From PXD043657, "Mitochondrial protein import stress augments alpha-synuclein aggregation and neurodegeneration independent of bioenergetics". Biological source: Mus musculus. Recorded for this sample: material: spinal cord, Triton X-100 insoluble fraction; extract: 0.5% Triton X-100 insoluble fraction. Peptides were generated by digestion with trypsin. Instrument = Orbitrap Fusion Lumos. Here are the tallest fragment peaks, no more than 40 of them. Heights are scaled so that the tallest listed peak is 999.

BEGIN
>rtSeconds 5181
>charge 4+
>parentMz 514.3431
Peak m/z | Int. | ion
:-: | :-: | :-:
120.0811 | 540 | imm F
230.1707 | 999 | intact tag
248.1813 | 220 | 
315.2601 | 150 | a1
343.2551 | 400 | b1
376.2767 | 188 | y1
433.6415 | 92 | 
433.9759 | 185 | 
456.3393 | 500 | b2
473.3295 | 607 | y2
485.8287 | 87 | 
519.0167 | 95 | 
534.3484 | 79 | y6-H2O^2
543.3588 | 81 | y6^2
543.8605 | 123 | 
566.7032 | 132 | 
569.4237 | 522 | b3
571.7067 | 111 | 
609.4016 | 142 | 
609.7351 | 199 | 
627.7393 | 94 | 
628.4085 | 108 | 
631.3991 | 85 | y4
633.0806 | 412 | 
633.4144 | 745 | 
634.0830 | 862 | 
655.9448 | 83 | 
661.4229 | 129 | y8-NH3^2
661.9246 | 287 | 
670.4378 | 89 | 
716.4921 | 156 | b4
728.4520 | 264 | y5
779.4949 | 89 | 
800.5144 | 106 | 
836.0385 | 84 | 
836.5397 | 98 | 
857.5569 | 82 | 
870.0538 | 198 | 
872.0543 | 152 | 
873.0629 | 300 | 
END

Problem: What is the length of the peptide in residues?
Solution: Its length is 12 residues.

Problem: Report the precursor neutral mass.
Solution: Multiplying (m/z − 1.00728) by 4 gives a neutral mass of 2053.343 Da.

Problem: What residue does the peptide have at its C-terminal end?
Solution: Lysine, K.

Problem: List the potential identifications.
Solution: {"[+229.1629]-LILFPRK[+229.1629]PSAPK[+229.1629]": 0.99}

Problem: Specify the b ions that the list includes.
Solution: b1, b2, b3 and b4.

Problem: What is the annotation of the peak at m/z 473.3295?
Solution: Ion: y2. m/z: 473.3295. Corresponds to the last 2 residues (PK), charge 1+.

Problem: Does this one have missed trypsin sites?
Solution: Missed after R6; count 1.

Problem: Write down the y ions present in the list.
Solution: y1, y2, y4, y5 and y6.